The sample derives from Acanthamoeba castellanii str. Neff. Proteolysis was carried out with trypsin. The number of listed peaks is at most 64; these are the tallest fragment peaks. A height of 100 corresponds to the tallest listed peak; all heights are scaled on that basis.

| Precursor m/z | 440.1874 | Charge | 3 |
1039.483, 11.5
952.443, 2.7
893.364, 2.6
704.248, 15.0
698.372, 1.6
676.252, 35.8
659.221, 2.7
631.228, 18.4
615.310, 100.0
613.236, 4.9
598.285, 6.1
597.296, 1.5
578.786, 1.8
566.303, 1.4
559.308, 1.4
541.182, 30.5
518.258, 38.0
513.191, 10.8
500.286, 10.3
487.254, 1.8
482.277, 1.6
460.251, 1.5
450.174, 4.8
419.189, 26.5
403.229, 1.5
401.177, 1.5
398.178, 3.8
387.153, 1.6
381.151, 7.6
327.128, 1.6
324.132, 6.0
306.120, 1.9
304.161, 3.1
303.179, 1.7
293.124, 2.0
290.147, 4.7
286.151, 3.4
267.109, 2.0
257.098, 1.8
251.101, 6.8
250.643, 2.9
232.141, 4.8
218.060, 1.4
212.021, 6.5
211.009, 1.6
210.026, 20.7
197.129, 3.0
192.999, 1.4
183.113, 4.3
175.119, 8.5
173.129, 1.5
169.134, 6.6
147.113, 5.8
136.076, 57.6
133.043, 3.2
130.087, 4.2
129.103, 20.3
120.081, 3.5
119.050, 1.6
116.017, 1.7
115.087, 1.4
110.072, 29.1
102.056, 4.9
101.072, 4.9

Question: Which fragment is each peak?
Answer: 290.147: y2 +RD, 419.189: y3 +E, 518.258: y4 +V, 615.310: y5 +P, 324.132: b3 +DAH, 381.151: b4 +G, 541.182: b5 +C[Carbamidomethyl], 704.248: b6 +Y, 401.177: y3-H2O, 597.296: y5-H2O, 598.285: y5-NH3, 306.120: b3-H2O, 513.191: a5, 676.252: a6, 169.134: int(PV-CO), 197.129: int(PV), 218.060: int(GC[Carbamidomethyl]), 286.151: int(ER), 102.056: E immonium, 110.072: H immonium, 133.043: C(cam) immonium, 136.076: Y immonium

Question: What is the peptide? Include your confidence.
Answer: DAHGC[Carbamidomethyl]YPVERD (0.99)

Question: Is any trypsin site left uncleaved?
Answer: Count: 1. Location: after R10.

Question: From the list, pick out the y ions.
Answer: y2, y3, y4 and y5.

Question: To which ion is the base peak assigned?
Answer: Ion y5 is the peak at m/z 615.310: the last 5 residues (PVERD), charge 1+.